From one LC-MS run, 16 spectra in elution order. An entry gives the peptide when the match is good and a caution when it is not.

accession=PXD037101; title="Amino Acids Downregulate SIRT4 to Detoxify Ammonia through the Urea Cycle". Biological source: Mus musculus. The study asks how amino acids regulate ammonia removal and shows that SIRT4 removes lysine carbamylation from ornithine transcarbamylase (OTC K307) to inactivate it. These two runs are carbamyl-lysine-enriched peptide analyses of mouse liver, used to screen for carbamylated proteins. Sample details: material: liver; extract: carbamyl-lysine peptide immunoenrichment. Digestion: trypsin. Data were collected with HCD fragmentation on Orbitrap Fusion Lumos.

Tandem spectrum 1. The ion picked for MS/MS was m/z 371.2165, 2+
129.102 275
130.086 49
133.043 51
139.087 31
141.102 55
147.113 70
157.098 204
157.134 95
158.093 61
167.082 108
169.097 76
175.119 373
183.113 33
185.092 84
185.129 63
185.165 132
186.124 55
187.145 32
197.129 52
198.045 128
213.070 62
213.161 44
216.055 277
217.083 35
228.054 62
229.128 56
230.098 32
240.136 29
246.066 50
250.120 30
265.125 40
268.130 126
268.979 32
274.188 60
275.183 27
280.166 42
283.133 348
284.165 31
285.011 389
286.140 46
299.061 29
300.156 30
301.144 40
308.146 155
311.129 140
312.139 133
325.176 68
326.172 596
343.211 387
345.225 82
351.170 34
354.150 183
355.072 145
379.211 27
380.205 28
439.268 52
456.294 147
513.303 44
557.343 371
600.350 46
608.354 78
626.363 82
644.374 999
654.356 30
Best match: PSTLPAR
Estimated confidence: very strong, 99%
Elemental formula: C32H56N10O10
Monoisotopic mass: 740.4181 Da
Precursor error: +0.5 ppm
Intensity explained: 40%
Neutral mass: 740.418 Da
Order not shown by the fragments: P5-A6
Assignments: {"y6+": 644.374, "y3+": 343.211, "y1+": 175.119, "y5+": 557.343, "a2+": 157.098, "y4+": 456.294, "b3-H2O+": 268.130, "b2-H2O+": 167.082, "b2+": 185.092, "y6-H2O+": 626.363, "y1-NH3+": 158.093, "y2-NH3+": 229.128, "y4-NH3+": 439.268, "b3+": 286.140}

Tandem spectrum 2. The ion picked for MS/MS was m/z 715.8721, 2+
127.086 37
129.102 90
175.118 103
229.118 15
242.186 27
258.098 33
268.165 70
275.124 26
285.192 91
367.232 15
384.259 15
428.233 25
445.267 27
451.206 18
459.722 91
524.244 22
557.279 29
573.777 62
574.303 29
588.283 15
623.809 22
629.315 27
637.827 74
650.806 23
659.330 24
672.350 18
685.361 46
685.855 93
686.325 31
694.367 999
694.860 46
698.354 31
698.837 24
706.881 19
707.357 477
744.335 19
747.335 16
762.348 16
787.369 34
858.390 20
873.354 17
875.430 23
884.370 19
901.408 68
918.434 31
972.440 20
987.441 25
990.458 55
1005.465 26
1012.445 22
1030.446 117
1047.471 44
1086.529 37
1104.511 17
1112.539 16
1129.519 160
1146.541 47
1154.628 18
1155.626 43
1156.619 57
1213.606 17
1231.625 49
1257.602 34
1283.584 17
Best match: IK[+43.0058]VENTEENRR
Estimated confidence: weak, 50%
Not ruled out: [+43.0058]-IKVENTEENRR [weak, 40%]
These differ only in where the modification sits.
Neutral mass: 1429.730 Da
Assignments under the best match: {"p-NH3++": 707.357, "y9-NH3+": 1129.519, "y8-NH3+": 1030.446, "y1+": 175.118, "b2+": 285.192, "y7++": 459.722, "b2-NH3+": 268.165, "y7-NH3+": 901.408, "y9++": 573.777, "y9+": 1146.541, "y8+": 1047.471, "y6-NH3+": 787.369, "y7+": 918.434, "y5-NH3+": 686.325, "y4-NH3+": 557.279, "y4+": 574.303, "y3+": 445.267, "y3-NH3+": 428.233, "y10++": 659.330, "y10-NH3++": 650.806, "y8++": 524.244, "y7-NH3++": 451.206, "b3+": 384.259, "b3-NH3+": 367.232, "VE internal": 229.118}

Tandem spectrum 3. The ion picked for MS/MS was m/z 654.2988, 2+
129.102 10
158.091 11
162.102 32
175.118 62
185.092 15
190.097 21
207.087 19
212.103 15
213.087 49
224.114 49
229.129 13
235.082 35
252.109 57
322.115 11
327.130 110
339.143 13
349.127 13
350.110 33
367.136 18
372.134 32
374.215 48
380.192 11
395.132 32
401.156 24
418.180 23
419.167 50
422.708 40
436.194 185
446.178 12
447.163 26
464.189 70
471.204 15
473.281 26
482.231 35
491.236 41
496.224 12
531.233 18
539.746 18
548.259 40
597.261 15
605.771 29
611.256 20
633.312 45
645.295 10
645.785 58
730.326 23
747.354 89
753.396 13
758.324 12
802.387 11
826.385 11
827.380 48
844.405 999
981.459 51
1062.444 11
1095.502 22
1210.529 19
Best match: PDNHPNC[+57.0215]VGAAR
Estimated confidence: very strong, 99%
Elemental formula: C52H82N20O18S
Monoisotopic mass: 1306.5837 Da
Precursor error: -0.5 ppm
Intensity explained: 84%
Neutral mass: 1306.583 Da
Order not shown by the fragments: G9-A10
Assignments: {"y8+": 844.405, "a4+": 436.194, "b3+": 327.130, "y7+": 747.354, "b4+": 464.189, "y1+": 175.118, "p-NH3++": 645.785, "NH internal": 252.109, "y9+": 981.459, "b2+": 213.087, "NH-CO internal": 224.114, "y8-NH3+": 827.380, "y4+": 374.215, "y6+": 633.312, "y9++": 491.236, "y8++": 422.708, "y10++": 548.259, "PNC[+57.0215] internal": 372.134, "y11++": 605.771, "b4-NH3+": 447.163, "y5+": 473.281, "y7-NH3+": 730.326, "y10+": 1095.502, "y11+": 1210.529, "y10-NH3++": 539.746, "DNH internal": 367.136, "y11-NH3++": 597.261, "a2+": 185.092, "PN internal": 212.103, "PNC[+57.0215]V internal": 471.204, "y2-NH3+": 229.129, "b4-H2O+": 446.178, "b10+": 1062.444, "y1-NH3+": 158.091, "p-H2O++": 645.295}

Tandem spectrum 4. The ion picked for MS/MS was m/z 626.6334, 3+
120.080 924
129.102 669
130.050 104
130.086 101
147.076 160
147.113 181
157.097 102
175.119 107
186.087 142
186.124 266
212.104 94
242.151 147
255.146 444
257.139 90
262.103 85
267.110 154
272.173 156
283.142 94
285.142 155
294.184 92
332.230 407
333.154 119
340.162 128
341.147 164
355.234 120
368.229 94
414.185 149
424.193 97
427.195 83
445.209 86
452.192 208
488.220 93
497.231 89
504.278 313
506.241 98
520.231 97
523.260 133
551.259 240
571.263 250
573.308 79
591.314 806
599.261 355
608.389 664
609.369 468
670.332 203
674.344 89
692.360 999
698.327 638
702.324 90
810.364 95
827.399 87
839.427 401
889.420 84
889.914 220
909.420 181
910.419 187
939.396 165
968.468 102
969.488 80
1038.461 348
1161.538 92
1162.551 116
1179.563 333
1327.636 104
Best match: VGQEHFPNEFTSGDGKK at M+1
Estimated confidence: very strong, 99%
Elemental formula: C82H121N23O28
Monoisotopic mass: 1875.8751 Da
Intensity explained: 63%
Neutral mass: 1876.878 Da (M+1 peak)
Order not shown by the fragments: Q3-H5, P7-N8, G13-D14, G15-K16
Assignments: {"y7+": 692.360, "imm(F)": 120.080, "y6+": 591.314, "a2+": 129.102, "b6+": 698.327, "y3+": 332.230, "y8+": 839.427, "b9+": 1038.461, "y11+": 1179.563, "y5+": 504.278, "GK internal": 186.124, "b5+": 551.259, "y16++ isotope": 889.914, "GQEH internal": 452.192, "a6+": 670.332, "b8+ isotope": 910.419, "y1+": 147.113, "b8+": 909.420, "PNE internal": 341.147, "EH internal": 267.110, "GQ internal": 186.087, "a5+": 523.260, "y11-NH3+": 1162.551, "b2+": 157.097, "y9+": 968.468, "y1-NH3+": 130.086, "PN internal": 212.104, "y11-H2O+": 1161.538, "y7-H2O+": 674.344, "y16++": 889.420, "y6-H2O+": 573.308}

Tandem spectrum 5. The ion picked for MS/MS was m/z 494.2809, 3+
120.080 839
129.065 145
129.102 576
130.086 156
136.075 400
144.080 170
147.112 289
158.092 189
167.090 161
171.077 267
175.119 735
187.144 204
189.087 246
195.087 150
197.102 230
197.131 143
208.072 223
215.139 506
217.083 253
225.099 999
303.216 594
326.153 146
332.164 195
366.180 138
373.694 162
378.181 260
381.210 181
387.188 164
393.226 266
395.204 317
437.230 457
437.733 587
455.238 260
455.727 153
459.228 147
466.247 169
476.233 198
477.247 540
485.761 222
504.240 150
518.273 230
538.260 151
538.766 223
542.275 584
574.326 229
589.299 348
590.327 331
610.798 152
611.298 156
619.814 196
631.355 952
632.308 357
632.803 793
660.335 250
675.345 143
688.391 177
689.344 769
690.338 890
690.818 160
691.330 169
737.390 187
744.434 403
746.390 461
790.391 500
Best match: YK[+57.0215]QIFLGGVDKR
Estimated confidence: moderate, 65%
Not ruled out: [+57.0215]-YKQIFLGGVDKR [very weak, 10%]
These differ only in where the modification sits.
Neutral mass: 1479.821 Da
Assignments under the best match: {"y6+": 631.355, "imm(F)": 120.080, "y1+": 175.119, "y2+": 303.216, "b3+": 477.247, "y7+": 744.434, "imm(Y)": 136.075, "b4+": 590.327, "y5+": 574.326, "b2-NH3+": 332.164, "y1-NH3+": 158.092, "b5+": 737.390, "b3-H2O+": 459.228}

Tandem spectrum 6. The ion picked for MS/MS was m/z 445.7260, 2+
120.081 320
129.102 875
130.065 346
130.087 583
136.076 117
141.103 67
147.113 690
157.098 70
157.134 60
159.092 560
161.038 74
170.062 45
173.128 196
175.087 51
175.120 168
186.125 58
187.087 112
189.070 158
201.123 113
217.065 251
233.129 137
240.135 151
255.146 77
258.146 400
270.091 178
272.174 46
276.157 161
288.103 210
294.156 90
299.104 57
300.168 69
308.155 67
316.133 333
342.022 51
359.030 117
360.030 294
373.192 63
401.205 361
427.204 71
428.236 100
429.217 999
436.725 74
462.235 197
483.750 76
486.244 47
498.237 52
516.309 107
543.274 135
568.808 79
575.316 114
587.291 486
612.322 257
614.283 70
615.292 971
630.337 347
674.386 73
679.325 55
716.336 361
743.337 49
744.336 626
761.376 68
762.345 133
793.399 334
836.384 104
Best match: M[+15.9949]S[-18.0106]VIWEK
Estimated confidence: strong, 90%
Elemental formula: C41H63N9O11S
Monoisotopic mass: 889.4368 Da
Precursor error: +0.8 ppm
Intensity explained: 52%
Neutral mass: 889.437 Da
Order not shown by the fragments: M1-S2
Assignments: {"b4+": 429.217, "b5+": 615.292, "y1-H2O+": 129.102, "y1+": 147.113, "b6+": 744.336, "y1-NH3+": 130.087, "imm(W)": 159.092, "y2-H2O+": 258.146, "b3+": 316.133, "b2+": 217.065, "y3+": 462.235, "y2+": 276.157, "a2+": 189.070, "y4+": 575.316, "p-H2O++": 436.725, "y5+": 674.386, "IW internal": 300.168, "IW-CO internal": 272.174}

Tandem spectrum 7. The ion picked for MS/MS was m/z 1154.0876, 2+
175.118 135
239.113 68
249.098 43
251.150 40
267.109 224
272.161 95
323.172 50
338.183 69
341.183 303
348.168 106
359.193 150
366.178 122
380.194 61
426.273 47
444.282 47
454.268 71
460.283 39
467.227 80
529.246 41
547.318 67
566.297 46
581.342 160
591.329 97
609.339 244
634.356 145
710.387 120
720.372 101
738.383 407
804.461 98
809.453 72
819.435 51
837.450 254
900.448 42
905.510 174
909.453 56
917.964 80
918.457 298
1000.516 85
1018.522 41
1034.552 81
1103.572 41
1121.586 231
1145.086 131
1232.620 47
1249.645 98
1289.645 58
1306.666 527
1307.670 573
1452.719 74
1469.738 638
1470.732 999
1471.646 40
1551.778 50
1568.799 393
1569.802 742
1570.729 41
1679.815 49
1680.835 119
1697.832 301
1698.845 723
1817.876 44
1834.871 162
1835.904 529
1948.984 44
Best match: TGLSIHEVYGQSETGISSATLR at M+1
Estimated confidence: very strong, 99%
Elemental formula: C98H160N28O36
Monoisotopic mass: 2305.1550 Da
Intensity explained: 84%
Neutral mass: 2306.161 Da (M+1 peak)
Order not shown by the fragments: T1-L3, I5-H6, G15-I16, S18-L21
Assignments: {"y14+ isotope": 1470.732, "y15+ isotope": 1569.802, "y16+ isotope": 1698.845, "y14+": 1469.738, "y13+ isotope": 1307.670, "y13+": 1306.666, "b7+": 738.383, "y15+": 1568.799, "b4-H2O+": 341.183, "y16+": 1697.832, "b8+": 837.450, "b6+": 609.339, "y11+": 1121.586, "HE internal": 267.109, "y9+": 905.510, "a6+": 581.342, "b4+": 359.193, "y6+": 634.356, "y1+": 175.118, "p-NH3++": 1145.086, "HEV internal": 366.178, "a7+": 710.387, "HEV-H2O internal": 348.168, "b7-H2O+": 720.372, "y12+": 1249.645, "y8+": 804.461, "b6-H2O+": 591.329, "b3+": 272.161, "b9+": 1000.516, "y10+": 1034.552, "SIHE internal": 467.227, "a8+": 809.453, "b5-H2O+": 454.268, "SIH internal": 338.183, "HE-CO internal": 239.113, "y5+": 547.318, "IHE internal": 380.194, "y13-NH3+": 1289.645, "b8-H2O+": 819.435, "y15-NH3+": 1551.778, "y12-NH3+": 1232.620, "y17-NH3+": 1817.876, "HE-H2O internal": 249.098, "y11-H2O+": 1103.572, "HEVY internal": 529.246, "IH internal": 251.150}

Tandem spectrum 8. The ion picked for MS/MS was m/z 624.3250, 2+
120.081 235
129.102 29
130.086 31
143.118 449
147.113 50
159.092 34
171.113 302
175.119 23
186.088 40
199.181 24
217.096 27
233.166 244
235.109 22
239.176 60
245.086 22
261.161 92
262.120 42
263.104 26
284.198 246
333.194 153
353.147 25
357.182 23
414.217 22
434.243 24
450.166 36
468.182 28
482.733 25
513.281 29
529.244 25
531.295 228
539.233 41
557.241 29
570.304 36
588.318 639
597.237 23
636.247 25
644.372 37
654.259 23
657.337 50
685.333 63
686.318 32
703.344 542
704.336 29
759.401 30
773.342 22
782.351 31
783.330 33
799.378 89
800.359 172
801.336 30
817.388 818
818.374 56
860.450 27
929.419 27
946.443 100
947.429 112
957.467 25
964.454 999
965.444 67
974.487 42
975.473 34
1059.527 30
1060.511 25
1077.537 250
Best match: GIIFNN[+0.9840]GPTWK
Estimated confidence: very strong, 99%
Elemental formula: C59H86N14O16
Monoisotopic mass: 1246.6346 Da
Precursor error: +0.7 ppm
Intensity explained: 85%
Neutral mass: 1246.635 Da
Order not shown by the fragments: G1-I2
Assignments: {"y8+": 964.454, "y7+": 817.388, "y5+": 588.318, "y6+": 703.344, "a2+": 143.118, "b2+": 171.113, "y9+": 1077.537, "b3+": 284.198, "IF-CO internal": 233.166, "imm(F)": 120.081, "y4+": 531.295, "y7-NH3+": 800.359, "y2+": 333.194, "y8-NH3+": 947.429, "y8-H2O+": 946.443, "IF internal": 261.161, "y7-H2O+": 799.378, "y6-H2O+": 685.333, "y1+": 147.113, "FN internal": 262.120, "y5-H2O+": 570.304, "imm(W)": 159.092, "y6-NH3+": 686.318, "y1-NH3+": 130.086, "y9-H2O+": 1059.527, "y4-H2O+": 513.281, "y1-H2O+": 129.102, "y8++": 482.733, "y9-NH3+": 1060.511, "y3+": 434.243}

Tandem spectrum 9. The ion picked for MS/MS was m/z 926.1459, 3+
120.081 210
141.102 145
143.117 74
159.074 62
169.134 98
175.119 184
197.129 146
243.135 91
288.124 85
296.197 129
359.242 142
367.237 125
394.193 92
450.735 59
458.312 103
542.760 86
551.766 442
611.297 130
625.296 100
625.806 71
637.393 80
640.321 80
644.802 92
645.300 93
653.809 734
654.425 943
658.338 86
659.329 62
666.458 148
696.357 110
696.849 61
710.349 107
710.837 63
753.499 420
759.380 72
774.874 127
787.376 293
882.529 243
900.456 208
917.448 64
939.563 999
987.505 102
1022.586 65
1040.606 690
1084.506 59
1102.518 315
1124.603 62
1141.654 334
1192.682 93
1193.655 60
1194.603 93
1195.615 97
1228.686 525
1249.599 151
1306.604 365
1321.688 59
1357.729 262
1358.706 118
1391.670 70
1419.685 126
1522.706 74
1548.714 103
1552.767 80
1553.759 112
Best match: K[+57.0215]TFSHELSDFGLESTTGEVPVVAIR
Estimated confidence: weak, 40%
Not ruled out: [+57.0215]-KTFSHELSDFGLESTTGEVPVVAIR [very weak, 30%]
These differ only in where the modification sits.
Neutral mass: 2775.416 Da
Assignments under the best match: {"y9+": 939.563, "y6+": 654.425, "b11++": 653.809, "y10+": 1040.606, "y12+": 1228.686, "b9++": 551.766, "y7+": 753.499, "b11+": 1306.604, "y11+": 1141.654, "b9+": 1102.518, "b6+": 787.376, "y13+": 1357.729, "y8+": 882.529, "imm(F)": 120.081, "b7+": 900.456, "y1+": 175.119, "b10+": 1249.599, "VP internal": 197.129, "y3+": 359.242, "VPV internal": 296.197, "b13++": 774.874, "b12+": 1419.685, "b12++": 710.349, "b13+": 1548.714, "y4+": 458.312, "b8+": 987.505, "b10++": 625.296, "VP-CO internal": 169.134, "b11-NH3++": 645.300, "b11-H2O++": 644.802, "b6++": 394.193, "EL internal": 243.135, "b5+": 658.338, "b9-H2O++": 542.760, "b5-H2O+": 640.321, "y6-NH3+": 637.393, "a6+": 759.380, "y10-H2O+": 1022.586, "b7++": 450.735, "b9-H2O+": 1084.506}

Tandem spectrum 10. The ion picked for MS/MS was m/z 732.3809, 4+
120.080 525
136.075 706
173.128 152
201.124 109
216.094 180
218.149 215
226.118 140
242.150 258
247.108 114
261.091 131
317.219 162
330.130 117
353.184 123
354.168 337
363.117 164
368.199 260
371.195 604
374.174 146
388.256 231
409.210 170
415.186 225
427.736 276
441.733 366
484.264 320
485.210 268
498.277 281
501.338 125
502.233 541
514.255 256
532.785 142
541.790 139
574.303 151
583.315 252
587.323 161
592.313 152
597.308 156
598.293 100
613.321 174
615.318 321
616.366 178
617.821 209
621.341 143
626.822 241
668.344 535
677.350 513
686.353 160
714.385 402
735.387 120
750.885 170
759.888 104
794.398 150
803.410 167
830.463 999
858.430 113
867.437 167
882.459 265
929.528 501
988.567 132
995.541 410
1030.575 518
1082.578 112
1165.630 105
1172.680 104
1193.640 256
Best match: GK[+57.0215]QIHNFISTSTFSQYTVVDDIAVAK
Estimated confidence: moderate, 65%
Not ruled out: [+57.0215]-GKQIHNFISTSTFSQYTVVDDIAVAK [very weak, 5%]
These differ only in where the modification sits.
Neutral mass: 2925.494 Da
Assignments under the best match: {"y8+": 830.463, "imm(Y)": 136.075, "imm(F)": 120.080, "y10+": 1030.575, "b12-H2O++": 677.350, "y9+": 929.528, "b8+": 995.541, "b7++": 441.733, "b8++": 498.277, "b7+": 882.459, "b6++": 368.199, "QI internal": 242.150, "y11+": 1193.640, "b10-H2O++": 583.315, "b11-H2O++": 626.822, "y4+": 388.256, "y2+": 218.149, "y6+": 616.366, "b13-H2O++": 750.885, "b14++": 803.410, "b15++": 867.437, "y3+": 317.219, "b12++": 686.353, "b10++": 592.313, "b14-H2O++": 794.398, "b5+": 621.341, "b9-H2O++": 532.785, "b2-NH3+": 226.118, "b9++": 541.790, "y5+": 501.338, "b6+": 735.387, "VDD internal": 330.130, "b15-H2O++": 858.430, "b9+": 1082.578, "y2-NH3+": 201.124, "b13++": 759.888}

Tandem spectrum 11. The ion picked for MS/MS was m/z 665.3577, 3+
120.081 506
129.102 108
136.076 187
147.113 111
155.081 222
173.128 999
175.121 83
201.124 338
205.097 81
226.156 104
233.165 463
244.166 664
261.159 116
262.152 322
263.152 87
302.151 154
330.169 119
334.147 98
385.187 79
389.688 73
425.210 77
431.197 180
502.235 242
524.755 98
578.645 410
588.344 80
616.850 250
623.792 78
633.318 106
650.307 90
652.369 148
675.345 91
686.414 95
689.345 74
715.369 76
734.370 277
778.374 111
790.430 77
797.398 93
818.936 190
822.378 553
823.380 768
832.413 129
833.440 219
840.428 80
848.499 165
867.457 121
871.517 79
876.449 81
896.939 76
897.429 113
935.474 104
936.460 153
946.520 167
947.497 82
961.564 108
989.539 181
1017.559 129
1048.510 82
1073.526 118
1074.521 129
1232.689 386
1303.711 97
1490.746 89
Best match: FLPGFEAPTYK[+57.0215]DTLLPK
Estimated confidence: moderate, 75%
Neutral mass: 1993.051 Da
Assignments: {"y2+": 244.166, "imm(F)": 120.081, "a2+": 233.165, "y15+++": 578.645, "y10+": 1232.689, "y10++": 616.850, "y14++": 818.936, "imm(Y)": 136.076, "PGF internal": 302.151, "y11++": 652.369, "y8-NH3+": 1017.559, "y15++": 867.457, "DTL internal": 330.169, "b2+": 261.159, "y1+": 147.113, "y1-H2O+": 129.102, "y2-H2O+": 226.156, "y11+": 1303.711, "y6+": 686.414, "y7+": 871.517, "y13++": 790.430}

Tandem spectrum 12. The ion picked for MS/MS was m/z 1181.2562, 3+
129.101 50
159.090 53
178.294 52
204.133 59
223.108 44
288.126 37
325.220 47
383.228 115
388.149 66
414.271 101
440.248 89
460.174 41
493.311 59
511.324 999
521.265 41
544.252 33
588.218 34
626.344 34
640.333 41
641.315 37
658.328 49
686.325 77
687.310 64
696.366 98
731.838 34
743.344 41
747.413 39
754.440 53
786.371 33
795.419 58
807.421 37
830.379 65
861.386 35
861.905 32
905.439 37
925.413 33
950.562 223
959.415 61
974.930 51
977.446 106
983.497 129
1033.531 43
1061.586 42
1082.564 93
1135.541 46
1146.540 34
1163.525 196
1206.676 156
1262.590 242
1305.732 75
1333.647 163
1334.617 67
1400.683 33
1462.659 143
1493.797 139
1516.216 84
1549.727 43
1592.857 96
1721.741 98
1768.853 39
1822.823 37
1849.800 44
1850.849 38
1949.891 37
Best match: SYLNAHGSFWVAESGDQVVGMVGAQPVKDPPLGK at M+1
Estimated confidence: very strong, 99%
Elemental formula: C159H242N42O48S
Monoisotopic mass: 3539.7507 Da
Intensity explained: 69%
Neutral mass: 3540.747 Da (M+1 peak)
Order not shown by the fragments: S1-H6, G15-D16, G20-M21, G23-Q25, P26-V27, P31-L32, G33-K34
Assignments: {"y5+": 511.324, "b11+": 1262.590, "y9+": 950.562, "b10+": 1163.525, "b12+": 1333.647, "y12+": 1206.676, "b13+": 1462.659, "y15+": 1493.797, "b9+": 977.446, "y4+": 414.271, "b16+": 1721.741, "y16+": 1592.857, "PVKD internal": 440.248, "b6+": 686.325, "y13+": 1305.732, "b8+": 830.379, "y2+": 204.133, "imm(W)": 159.090, "y7+": 754.440, "b18++": 974.930, "y1-H2O+": 129.101, "b12-H2O++": 658.328, "PVK internal": 325.220, "a2+": 223.108, "b17+": 1849.800, "b14+": 1549.727, "y10-NH3+": 1061.586, "b7+": 743.344, "y15++": 747.413, "b16++": 861.386, "b13++": 731.838, "y6+": 626.344, "b17++": 925.413}

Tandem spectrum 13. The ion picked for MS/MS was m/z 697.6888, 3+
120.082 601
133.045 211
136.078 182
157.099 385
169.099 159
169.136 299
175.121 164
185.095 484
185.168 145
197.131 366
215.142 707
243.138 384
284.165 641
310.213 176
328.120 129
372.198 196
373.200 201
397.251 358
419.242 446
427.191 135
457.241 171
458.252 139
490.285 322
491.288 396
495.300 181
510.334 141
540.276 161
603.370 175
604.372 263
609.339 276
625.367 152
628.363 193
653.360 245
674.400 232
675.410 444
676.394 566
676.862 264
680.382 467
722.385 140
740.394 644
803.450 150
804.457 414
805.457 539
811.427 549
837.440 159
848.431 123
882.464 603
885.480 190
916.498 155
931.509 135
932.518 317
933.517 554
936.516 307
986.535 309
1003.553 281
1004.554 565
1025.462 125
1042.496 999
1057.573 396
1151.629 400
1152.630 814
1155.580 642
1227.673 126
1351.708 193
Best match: SPVLLDDPVLC[+57.0215]AMANK[+57.0215]YK
Estimated confidence: very weak, 30%
Not ruled out: SPVLLDDPVLC[+57.0215]AMANKYK[+57.0215] [very weak, 5%]
These differ only in where the modification sits.
Neutral mass: 2090.045 Da
Assignments under the best match: {"y8+": 1042.496, "b7+": 740.394, "y9+": 1155.580, "b3+": 284.165, "y7+": 882.464, "y6+": 811.427, "b2+": 185.095, "y5+": 680.382, "a2+": 157.099, "b4+": 397.251, "b9+": 936.516, "y4+": 609.339, "PVLLDD internal": 653.360, "imm(C(cam))": 133.045, "y11+": 1351.708, "imm(Y)": 136.078, "y3+": 495.300, "b8+": 837.440, "b6+": 625.367, "b5+": 510.334, "b7-H2O+": 722.385, "DDPV internal": 427.191, "DDP internal": 328.120, "y8-NH3+": 1025.462}

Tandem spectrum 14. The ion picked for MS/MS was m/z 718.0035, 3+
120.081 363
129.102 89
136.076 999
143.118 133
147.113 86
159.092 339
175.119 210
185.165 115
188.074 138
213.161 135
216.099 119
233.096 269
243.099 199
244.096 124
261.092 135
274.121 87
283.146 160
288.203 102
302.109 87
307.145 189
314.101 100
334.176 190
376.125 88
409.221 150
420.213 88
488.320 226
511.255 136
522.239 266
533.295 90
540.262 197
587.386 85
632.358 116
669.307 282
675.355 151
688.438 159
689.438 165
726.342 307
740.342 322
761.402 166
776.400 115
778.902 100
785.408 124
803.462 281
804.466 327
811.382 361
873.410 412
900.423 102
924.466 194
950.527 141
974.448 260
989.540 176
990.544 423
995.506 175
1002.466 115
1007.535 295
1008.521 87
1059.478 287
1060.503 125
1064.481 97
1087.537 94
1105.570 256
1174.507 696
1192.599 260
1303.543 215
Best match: GLYMVQDEQLYAAFSQC[+57.0215]K at M+1
Estimated confidence: very strong, 99%
Elemental formula: C95H143N23O30S2
Monoisotopic mass: 2149.9813 Da
Intensity explained: 29%
Neutral mass: 2150.989 Da (M+1 peak)
Order not shown by the fragments: G1-Y3, M4-Q9, S15-Q16
Assignments: {"imm(Y)": 136.076, "imm(F)": 120.081, "y7+": 811.382, "y6+": 740.342, "y5+": 669.307, "y4+": 522.239, "y8+": 974.448, "b3+": 334.176, "y2+": 307.145, "a2+": 143.118, "y15-H2O++": 900.423, "b9+": 1064.481, "y9+": 1087.537, "y1-H2O+": 129.102, "y1+": 147.113}

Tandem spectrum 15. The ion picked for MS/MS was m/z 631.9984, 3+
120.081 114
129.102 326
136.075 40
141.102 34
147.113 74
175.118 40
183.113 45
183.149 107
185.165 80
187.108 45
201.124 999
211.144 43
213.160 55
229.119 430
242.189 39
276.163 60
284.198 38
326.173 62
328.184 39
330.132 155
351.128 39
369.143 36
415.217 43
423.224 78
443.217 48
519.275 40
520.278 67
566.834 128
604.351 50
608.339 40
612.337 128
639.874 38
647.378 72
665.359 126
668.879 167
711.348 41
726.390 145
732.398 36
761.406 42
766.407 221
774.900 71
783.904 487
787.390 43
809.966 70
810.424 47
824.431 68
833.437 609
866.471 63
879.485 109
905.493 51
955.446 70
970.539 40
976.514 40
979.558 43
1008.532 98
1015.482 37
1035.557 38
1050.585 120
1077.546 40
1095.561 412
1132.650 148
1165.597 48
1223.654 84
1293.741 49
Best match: DLVDDLKSELTGK[+57.0215]FEK
Estimated confidence: moderate, 75%
Neutral mass: 1892.973 Da
Assignments: {"a2+": 201.124, "y14++": 833.437, "y13++": 783.904, "b2+": 229.119, "y9+": 1095.561, "y1-H2O+": 129.102, "y6+": 766.407, "y11++": 668.879, "VDD internal": 330.132, "y12++": 726.390, "y10++": 612.337, "y5+": 665.359, "imm(F)": 120.081, "y7+": 879.485, "y8+": 1008.532, "y10+": 1223.654, "LV-CO internal": 185.165, "y3+": 423.224, "y1+": 147.113, "y13-H2O++": 774.900, "y14-H2O++": 824.431, "LV internal": 213.160, "b4+": 443.217, "a4+": 415.217, "y4+": 608.339, "y9-H2O+": 1077.546, "b3+": 328.184, "b9+": 1015.482}

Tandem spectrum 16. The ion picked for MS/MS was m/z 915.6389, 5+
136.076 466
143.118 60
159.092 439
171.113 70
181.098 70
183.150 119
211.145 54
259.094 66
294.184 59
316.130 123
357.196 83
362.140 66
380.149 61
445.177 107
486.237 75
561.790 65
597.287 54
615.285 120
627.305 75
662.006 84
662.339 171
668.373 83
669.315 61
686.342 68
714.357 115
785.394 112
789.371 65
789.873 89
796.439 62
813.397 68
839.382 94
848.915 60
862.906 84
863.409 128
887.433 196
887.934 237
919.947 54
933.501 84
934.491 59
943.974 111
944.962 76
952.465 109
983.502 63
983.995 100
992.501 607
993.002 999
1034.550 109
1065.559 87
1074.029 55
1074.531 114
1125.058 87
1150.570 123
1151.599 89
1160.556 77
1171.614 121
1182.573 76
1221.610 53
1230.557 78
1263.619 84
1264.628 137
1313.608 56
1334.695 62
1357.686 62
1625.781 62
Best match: GLWEEVAPTLPDGHFDGILYDTYPLSEEAWHTHQFNFIK at M+1
Estimated confidence: strong, 90%
Elemental formula: C215H298N50O62
Monoisotopic mass: 4572.1703 Da
Intensity explained: 71%
Neutral mass: 4573.158 Da (M+1 peak)
Order not shown by the fragments: G1-L2, P8-T9, L10-T22, S26-A29, F35-K39
Assignments: {"y16++ isotope": 993.002, "y16++": 992.501, "imm(Y)": 136.076, "imm(W)": 159.092, "y14++ isotope": 887.934, "y14++": 887.433, "y16+++ isotope": 662.339, "WE internal": 316.130, "y9+": 1171.614, "b5+": 615.285, "LP-CO internal": 183.150, "b6+": 714.357, "y17++ isotope": 1074.531, "b7+": 785.394, "y15++": 943.974, "y8+": 1034.550, "WEE internal": 445.177, "y16-NH3++": 983.995, "y32+++": 1263.619, "y16+++": 662.006, "y7+": 933.501, "b3+": 357.196, "y5+": 668.373, "b4+": 486.237, "PLSEEA internal": 627.305, "b2+": 171.113, "EE internal": 259.094, "YDT-H2O internal": 362.140, "b9+": 983.502, "y6+": 796.439, "y10+": 1357.686, "YDT internal": 380.149, "a2+": 143.118, "y17++": 1074.029, "LP internal": 211.145}